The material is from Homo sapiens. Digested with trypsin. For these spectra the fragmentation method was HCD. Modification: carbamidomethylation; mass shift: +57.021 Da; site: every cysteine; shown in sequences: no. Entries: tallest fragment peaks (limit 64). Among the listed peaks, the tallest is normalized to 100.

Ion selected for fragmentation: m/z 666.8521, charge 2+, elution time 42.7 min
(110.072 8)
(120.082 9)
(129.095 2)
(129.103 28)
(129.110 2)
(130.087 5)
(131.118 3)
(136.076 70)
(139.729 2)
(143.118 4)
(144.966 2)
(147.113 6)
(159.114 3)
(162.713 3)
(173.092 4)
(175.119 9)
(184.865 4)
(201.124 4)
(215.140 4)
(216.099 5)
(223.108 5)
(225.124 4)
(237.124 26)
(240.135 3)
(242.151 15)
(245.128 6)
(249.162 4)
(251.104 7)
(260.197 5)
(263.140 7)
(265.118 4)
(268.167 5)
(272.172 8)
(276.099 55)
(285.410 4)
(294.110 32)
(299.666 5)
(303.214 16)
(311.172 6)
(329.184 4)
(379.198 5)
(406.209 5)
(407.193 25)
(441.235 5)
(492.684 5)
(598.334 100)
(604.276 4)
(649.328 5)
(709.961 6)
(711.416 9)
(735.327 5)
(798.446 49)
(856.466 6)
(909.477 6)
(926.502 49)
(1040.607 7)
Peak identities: immonium Y 136.076; y1 175.119; int(SL) 201.124; int(QS) 216.099; int(IQ) 242.151; y2 272.172; b2-H2O 276.099; b2 294.110; y5^2+ 299.666; int(IQS-H2O) 311.172; int(IQS) 329.184; a3 379.198; b3 407.193; y5 598.334; b5-H2O 604.276; y6 711.416; y7 798.446; y8-NH3 909.477; y8 926.502
Potential peptides: {"[Carbamyl]-SYIQSLPQTPR": 0.99}
Mods: carbamylation on the N-terminus
Theoretical neutral mass: 1331.6834 Da
Intensity explained: 67%
Protein match: Mitogen-activated protein kinase 13 (MAPK13, O15264)
Protein positions: 257-267
Organism: Homo sapiens
Neutral mass: 1331.690 Da